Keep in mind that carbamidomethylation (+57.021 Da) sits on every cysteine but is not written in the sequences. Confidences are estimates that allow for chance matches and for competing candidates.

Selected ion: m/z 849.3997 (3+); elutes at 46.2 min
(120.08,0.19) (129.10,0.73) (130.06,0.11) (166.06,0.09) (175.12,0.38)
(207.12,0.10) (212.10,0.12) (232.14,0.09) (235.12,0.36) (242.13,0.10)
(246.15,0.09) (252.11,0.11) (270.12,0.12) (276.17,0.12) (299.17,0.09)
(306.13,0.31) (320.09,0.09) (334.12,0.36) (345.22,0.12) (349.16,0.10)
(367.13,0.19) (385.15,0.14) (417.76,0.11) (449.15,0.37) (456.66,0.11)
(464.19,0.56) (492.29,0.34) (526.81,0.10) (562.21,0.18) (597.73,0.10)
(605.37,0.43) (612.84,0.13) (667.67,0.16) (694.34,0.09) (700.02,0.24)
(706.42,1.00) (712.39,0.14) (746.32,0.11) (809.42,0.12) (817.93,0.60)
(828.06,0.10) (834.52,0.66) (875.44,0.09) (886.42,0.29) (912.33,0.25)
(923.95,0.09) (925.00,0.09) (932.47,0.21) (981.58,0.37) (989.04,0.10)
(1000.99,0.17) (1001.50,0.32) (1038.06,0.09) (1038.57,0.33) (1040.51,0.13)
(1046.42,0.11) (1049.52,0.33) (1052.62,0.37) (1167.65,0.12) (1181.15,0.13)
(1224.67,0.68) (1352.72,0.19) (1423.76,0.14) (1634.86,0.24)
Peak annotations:
y1+ +R: 175.12
y2+ +A: 246.15
y3+ +V: 345.22
y4+ +F: 492.29
y5+ +L: 605.37
y6+ +T: 706.42
y7+ +K: 834.52
y7++: 417.76
y8+ +F: 981.58
y9+ +A: 1052.62
y9++: 526.81
y10+ +D: 1167.65
y11+ +G: 1224.67
y11++: 612.84
y12+ +Q: 1352.72
y13+ +A: 1423.76
y13++: 712.39
y15+ +PN: 1634.86
y15++: 817.93
y17++ +ND: 932.47
y18++ +H: 1000.99
y19++ +P: 1049.52
y19+++: 700.02
b2+ +M[Oxidation]W: 334.12
b3+ +D: 449.15
b7+: 912.33
b7++: 456.66
b9++ +PN: 562.21
b10++ +A: 597.73
y15-NH3++: 809.42
y17-NH3++: 923.95
y19-H2O++: 1040.51
b2-CH4SO+: 270.12
b3-CH4SO+: 385.15
a2+: 306.13
prec-CH4SO+++: 828.06
internal PH-CO: 207.12
internal PN: 212.10
internal PH: 235.12
internal HN: 252.11
internal FK: 276.17
internal PHN: 349.16
internal HND: 367.13
internal DPHN: 464.19
imm(F): 120.08
y18++ 13C: 1001.50
Proposed sequence: M[Oxidation]WDPHNDPNAQGDAFKTLFVAR
Conf.: 0.99
Modifications: oxidation on M1
Monoisotopic mass: 2545.1808 Da
Share of listed intensity explained: 80%
Protein's organism: Homo sapiens
Measured neutral mass: 2545.177 Da

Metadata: The material is from Homo sapiens. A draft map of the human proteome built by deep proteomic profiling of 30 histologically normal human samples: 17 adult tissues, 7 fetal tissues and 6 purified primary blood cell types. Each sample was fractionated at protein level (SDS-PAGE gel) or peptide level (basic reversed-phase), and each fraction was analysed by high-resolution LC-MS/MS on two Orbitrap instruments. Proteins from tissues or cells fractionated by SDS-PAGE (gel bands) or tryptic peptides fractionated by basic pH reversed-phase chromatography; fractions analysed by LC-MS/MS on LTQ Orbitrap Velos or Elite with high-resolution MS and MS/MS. Conditions of this sample: clinical group: histologically normal; time: fetal; material: testis; extract: basic reversed-phase peptide fractionation; method: basic reversed-phase fractionation, LTQ Orbitrap Elite; fraction: 17. Protease for the digest: trypsin. Peptide fragmentation: HCD.